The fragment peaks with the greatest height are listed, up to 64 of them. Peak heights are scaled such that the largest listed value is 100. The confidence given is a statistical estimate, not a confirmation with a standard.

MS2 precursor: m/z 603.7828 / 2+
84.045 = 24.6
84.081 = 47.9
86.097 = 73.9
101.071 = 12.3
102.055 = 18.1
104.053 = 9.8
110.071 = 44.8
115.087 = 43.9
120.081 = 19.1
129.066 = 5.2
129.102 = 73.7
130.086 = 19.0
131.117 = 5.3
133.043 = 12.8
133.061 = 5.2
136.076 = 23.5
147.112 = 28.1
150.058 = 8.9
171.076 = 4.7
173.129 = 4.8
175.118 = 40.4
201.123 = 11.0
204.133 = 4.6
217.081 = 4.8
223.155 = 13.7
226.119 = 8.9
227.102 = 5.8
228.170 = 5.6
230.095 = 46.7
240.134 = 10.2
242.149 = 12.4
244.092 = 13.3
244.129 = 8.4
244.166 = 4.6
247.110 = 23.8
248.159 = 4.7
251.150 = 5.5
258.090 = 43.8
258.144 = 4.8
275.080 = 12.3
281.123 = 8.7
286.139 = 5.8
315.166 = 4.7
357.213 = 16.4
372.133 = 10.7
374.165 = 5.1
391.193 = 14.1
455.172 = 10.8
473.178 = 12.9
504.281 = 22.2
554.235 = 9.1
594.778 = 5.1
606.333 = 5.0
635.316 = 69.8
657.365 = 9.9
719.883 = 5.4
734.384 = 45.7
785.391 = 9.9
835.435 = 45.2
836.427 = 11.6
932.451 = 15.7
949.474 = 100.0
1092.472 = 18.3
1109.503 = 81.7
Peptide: PC[Carbamidomethyl]NTVMLSER
Confidence: 99%
PTMs: carbamidomethylation on C2
Molecular formula: C48H83N15O17S2
Calculated mass: 1205.5533 Da
Mass error: -1.8 ppm
Share of listed intensity explained: 59%
Bonds covered: 8 of 9
Neutral mass: 1205.551 Da
Ions assigned:
- 84.045: immonium E-H2O
- 86.097: immonium L/I
- 102.055: immonium E
- 104.053: immonium M
- 133.043: immonium C(cam)
- 173.129: int(TV-CO)
- 175.118: y1
- 201.123: int(TV)
- 217.081: int(SE)
- 230.095: a2
- 258.090: b2
- 275.080: int(C[Carbamidomethyl]N)
- 315.166: int(NTV)
- 372.133: b3
- 374.165: y3-NH3
- 391.193: y3
- 455.172: b4-H2O
- 473.178: b4
- 504.281: y4
- 554.235: b5-H2O
- 594.778: p-H2O^2
- 635.316: y5
- 734.384: y6
- 835.435: y7
- 932.451: y8-NH3
- 949.474: y8
- 1092.472: y9-NH3
- 1109.503: y9

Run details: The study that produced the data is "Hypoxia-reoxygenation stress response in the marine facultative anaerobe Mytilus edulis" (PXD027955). The material is from Mytilus edulis. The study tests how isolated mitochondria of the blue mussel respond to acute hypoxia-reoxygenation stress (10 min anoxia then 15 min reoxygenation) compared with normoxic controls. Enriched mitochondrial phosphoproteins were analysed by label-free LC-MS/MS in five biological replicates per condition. Conditions of this sample: material: digestive gland mitochondria; extract: phosphoprotein enrichment; treatment: hypoxia-reoxygenation (10 min anoxia, 15 min reoxygenation). The digesting enzyme was trypsin. Note that the instrument was Q Exactive.